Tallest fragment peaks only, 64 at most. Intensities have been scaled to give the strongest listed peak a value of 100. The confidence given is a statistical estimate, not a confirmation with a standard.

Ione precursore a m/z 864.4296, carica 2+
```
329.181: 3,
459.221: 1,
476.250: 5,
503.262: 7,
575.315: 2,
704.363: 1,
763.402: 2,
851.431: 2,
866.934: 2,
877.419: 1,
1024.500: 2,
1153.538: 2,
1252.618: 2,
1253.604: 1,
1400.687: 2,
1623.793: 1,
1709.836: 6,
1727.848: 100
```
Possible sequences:
1) NK(+86.04)FVEFDMKPVC(+57.02)K (highly likely)
Modifications: hydroxyisobutyrylation on K2 and carbamidomethylation on C12
Elemental formula: C78H122N18O22S2
Bonds covered: 6 of 12
Neutral mass: 1726.845 Da
Residues whose order the peaks leave open: N1-K2, D7-K9, P10-K13
Peak labels:
503.262 → y4+
877.419 → y7+ +DMK
1024.500 → y8+ +F
1153.538 → y9+ +E
1252.618 → y10+ +V
329.181 → b2+ +NK(+86.04)
476.250 → b3+ +F
575.315 → b4+ +V
704.363 → b5+ +E
851.431 → b6+ +F
459.221 → b3-NH3+
1727.848 → p+

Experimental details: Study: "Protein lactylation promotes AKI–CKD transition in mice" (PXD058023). Origin (species): Mus musculus. Sample conditions: material: kidney. The proteins underwent trypsin digestion. Run on timsTOF Pro. Charge deconvolution was applied to those fragments whose charge was readable.